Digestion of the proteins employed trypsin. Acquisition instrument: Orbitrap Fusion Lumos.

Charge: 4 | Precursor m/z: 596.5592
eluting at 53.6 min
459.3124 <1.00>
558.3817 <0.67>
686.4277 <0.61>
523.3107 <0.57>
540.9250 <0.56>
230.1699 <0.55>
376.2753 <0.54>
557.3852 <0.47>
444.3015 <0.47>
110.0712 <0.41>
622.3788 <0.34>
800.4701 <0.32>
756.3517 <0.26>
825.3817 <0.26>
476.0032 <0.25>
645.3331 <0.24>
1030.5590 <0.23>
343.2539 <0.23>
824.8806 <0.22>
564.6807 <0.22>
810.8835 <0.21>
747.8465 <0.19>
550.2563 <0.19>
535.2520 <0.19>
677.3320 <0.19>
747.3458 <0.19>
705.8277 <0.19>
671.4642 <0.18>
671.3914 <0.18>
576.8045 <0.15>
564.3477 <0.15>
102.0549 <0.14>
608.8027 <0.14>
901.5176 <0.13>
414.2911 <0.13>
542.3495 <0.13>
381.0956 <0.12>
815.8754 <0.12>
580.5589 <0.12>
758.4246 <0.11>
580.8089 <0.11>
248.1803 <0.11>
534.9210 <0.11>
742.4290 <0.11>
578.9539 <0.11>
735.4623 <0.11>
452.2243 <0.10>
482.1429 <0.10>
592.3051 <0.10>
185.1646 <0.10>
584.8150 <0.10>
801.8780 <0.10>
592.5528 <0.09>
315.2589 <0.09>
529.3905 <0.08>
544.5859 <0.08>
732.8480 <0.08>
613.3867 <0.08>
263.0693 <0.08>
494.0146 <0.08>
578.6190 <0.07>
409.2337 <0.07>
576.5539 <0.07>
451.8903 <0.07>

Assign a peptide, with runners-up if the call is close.
* [+229.1629]-ITIENTEHY[+79.9663]THLVM[+15.9949]K[+229.1629]: 98%

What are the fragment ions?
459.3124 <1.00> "y2-CH4SO"
558.3817 <0.67> "y3-CH4SO"
686.4277 <0.61> "b4"
523.3107 <0.57> "y2"
540.9250 <0.56> "n/a"
230.1699 <0.55> "tag ion"
376.2753 <0.54> "y1"
557.3852 <0.47> "b3"
444.3015 <0.47> "b2"
110.0712 <0.41> "H immonium"
622.3788 <0.34> "y3"
800.4701 <0.32> "b5"
756.3517 <0.26> "b10++"
825.3817 <0.26> "b11++ isotope"
476.0032 <0.25> "n/a"
645.3331 <0.24> "y8-CH4SO++"
1030.5590 <0.23> "b7"
343.2539 <0.23> "b1"
824.8806 <0.22> "b11++"
564.6807 <0.22> "n/a"
810.8835 <0.21> "n/a"
747.8465 <0.19> "b10-H2O++ isotope"
550.2563 <0.19> "b11+++"
535.2520 <0.19> "n/a"
677.3320 <0.19> "y8++"
747.3458 <0.19> "b10-H2O++"
705.8277 <0.19> "b9++"
671.4642 <0.18> "y4-CH4SO"
671.3914 <0.18> "n/a"
576.8045 <0.15> "y7-CH4SO++"
564.3477 <0.15> "n/a"
102.0549 <0.14> "E immonium"
608.8027 <0.14> "y7++"
901.5176 <0.13> "b6"
414.2911 <0.13> "n/a"
542.3495 <0.13> "n/a"
381.0956 <0.12> "internal HY[+79.9663]"
815.8754 <0.12> "b11-H2O++"
580.5589 <0.12> "precursor-CH4SO++++"
758.4246 <0.11> "n/a"
580.8089 <0.11> "precursor-CH4SO++++ isotope"
248.1803 <0.11> "n/a"
534.9210 <0.11> "n/a"
742.4290 <0.11> "n/a"
578.9539 <0.11> "n/a"
735.4623 <0.11> "y4"
452.2243 <0.10> "y8+++ isotope"
482.1429 <0.10> "internal HY[+79.9663]T"
592.3051 <0.10> "precursor-NH3++++"
185.1646 <0.10> "n/a"
584.8150 <0.10> "n/a"
801.8780 <0.10> "n/a"
592.5528 <0.09> "precursor-NH3++++ isotope"
315.2589 <0.09> "a1"
529.3905 <0.08> "a3"
544.5859 <0.08> "n/a"
732.8480 <0.08> "y9-H2O++"
613.3867 <0.08> "n/a"
263.0693 <0.08> "n/a"
494.0146 <0.08> "n/a"
578.6190 <0.07> "n/a"
409.2337 <0.07> "n/a"
576.5539 <0.07> "n/a"
451.8903 <0.07> "y8+++"